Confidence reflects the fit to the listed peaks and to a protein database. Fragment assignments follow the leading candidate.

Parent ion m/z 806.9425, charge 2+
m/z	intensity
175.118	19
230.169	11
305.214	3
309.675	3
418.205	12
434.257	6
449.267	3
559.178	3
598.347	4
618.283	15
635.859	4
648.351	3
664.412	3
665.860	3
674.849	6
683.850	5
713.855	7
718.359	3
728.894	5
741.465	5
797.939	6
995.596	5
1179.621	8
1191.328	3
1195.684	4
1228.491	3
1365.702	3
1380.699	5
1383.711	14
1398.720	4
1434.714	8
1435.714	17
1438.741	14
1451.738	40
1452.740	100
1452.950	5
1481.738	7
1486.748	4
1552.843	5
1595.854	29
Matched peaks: y1 175.118 | whole tag 305.214 | y3 418.205 | b1 434.257 | b5++ 598.347 | y5 618.283 | parent-H2O++ 797.939 | b3 995.596 | y7 1179.621 | b5 1195.684 | b7 1438.741
Peptide call: [+304.2071]-EK[+304.2071]EAENER [moderate, 80%] or another sequence or form [very low, 20%]
Observed mass: 1611.870 Da

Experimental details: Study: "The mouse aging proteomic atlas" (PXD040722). organism=Mus musculus. Sample details: strain: C57BL/6J; genotype: wild type; mixed in run: ages 6, 15, 24 and 30 months. The peptides come from proteins digested with trypsin. The mass spectrometer used for acquisition was Orbitrap Fusion Lumos.